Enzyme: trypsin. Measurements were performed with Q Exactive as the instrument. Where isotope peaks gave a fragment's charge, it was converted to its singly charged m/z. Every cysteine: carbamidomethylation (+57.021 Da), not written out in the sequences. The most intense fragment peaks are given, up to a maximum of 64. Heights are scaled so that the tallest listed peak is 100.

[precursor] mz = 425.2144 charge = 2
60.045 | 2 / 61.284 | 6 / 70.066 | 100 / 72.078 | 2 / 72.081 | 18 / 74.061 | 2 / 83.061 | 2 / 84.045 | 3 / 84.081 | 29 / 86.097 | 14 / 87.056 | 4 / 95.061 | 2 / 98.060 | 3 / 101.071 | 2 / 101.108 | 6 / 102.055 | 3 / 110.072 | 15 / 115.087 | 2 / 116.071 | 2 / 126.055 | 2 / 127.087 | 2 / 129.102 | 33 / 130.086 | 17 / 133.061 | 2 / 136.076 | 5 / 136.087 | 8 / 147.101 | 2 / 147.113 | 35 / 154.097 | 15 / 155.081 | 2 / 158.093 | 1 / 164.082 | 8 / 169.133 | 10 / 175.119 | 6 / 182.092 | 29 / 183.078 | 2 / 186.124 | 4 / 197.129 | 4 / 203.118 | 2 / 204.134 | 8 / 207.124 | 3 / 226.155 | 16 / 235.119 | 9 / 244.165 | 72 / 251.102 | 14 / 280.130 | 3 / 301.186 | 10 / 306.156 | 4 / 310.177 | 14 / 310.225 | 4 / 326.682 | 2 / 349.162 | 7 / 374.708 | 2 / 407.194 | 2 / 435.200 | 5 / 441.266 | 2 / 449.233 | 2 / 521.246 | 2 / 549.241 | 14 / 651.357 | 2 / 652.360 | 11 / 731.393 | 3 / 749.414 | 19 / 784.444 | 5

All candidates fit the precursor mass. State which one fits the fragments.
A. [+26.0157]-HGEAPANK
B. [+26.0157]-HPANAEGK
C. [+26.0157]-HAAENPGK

C - [+26.0157]-HAAENPGK.

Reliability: 85%
Ions assigned: immonium P (70.066), immonium E-H2O (84.045), immonium K-NH3 (84.081), immonium N (87.056), immonium K (101.108), immonium E (102.055), immonium H (110.072), y1-H2O (129.102), y1-NH3 (130.086), a1 (136.087), y1 (147.113), b1 (164.082), y2-H2O (186.124), y2 (204.134), a2 (207.124), b2 (235.119), y3 (301.186), b3 (306.156), b4 (435.200), a5 (521.246), b5 (549.241)